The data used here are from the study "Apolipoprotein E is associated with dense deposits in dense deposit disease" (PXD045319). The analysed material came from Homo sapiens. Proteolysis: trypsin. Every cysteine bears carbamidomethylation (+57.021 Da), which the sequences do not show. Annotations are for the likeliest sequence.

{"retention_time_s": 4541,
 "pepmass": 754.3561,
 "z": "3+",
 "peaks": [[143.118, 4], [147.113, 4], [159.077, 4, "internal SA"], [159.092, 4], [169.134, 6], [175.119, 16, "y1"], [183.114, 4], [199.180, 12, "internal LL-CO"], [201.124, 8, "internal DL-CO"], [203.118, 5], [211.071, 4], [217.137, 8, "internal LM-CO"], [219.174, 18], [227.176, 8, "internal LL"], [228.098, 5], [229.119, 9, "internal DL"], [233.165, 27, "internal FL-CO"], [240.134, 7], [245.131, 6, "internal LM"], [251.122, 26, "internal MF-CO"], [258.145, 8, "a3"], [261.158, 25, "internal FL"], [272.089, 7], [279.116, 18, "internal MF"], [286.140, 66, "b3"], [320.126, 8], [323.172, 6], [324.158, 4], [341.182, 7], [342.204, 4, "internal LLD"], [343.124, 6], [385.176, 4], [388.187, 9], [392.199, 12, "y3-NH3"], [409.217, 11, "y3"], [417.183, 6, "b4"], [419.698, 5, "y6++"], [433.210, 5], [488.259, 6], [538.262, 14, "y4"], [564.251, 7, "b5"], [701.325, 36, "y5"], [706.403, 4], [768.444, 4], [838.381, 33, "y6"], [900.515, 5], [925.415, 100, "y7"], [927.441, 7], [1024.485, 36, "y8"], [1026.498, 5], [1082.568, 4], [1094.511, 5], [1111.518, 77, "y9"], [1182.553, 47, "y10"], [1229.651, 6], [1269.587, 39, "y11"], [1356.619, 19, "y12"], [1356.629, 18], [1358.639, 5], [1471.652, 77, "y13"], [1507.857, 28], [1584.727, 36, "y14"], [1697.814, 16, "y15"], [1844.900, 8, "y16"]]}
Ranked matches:
- GDLMFLLDSSASVSHYEFSR	99%
Calculated monoisotopic mass: 2260.0470 Da
Mass error: -0.2 ppm
Share of listed intensity explained: 80%
Backbone bonds with an ion: 16 of 19
Observed mass: 2260.046 Da
Residues the ladder does not order: G1-L3, F18-S19